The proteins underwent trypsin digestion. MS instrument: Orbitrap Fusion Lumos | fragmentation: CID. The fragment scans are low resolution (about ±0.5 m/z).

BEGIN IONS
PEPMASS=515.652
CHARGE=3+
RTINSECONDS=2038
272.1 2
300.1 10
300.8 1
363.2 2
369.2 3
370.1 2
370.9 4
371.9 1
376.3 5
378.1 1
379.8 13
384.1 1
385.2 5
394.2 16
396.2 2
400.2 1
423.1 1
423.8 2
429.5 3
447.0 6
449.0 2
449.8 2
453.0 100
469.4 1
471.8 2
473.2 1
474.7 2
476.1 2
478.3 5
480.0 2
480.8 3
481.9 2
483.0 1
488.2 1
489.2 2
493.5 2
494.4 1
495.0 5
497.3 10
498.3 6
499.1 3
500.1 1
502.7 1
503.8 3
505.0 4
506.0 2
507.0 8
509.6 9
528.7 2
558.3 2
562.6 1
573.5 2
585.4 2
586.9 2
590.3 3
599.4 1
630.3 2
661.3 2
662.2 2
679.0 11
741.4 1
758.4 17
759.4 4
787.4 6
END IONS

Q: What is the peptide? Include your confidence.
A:
* TSPSGK(tmt)PATLK(tmt), very high

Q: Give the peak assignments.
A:
376.3,y1
379.8,y5^2
394.2,b6^2
453.0,y9^3
478.3,b8^2
489.2,y2
509.6,p-18^3
528.7,b9^2
586.9,y7^2
590.3,y3
630.3,y8^2
679.0,y9^2
758.4,y5
759.4,y5 iso1
787.4,b6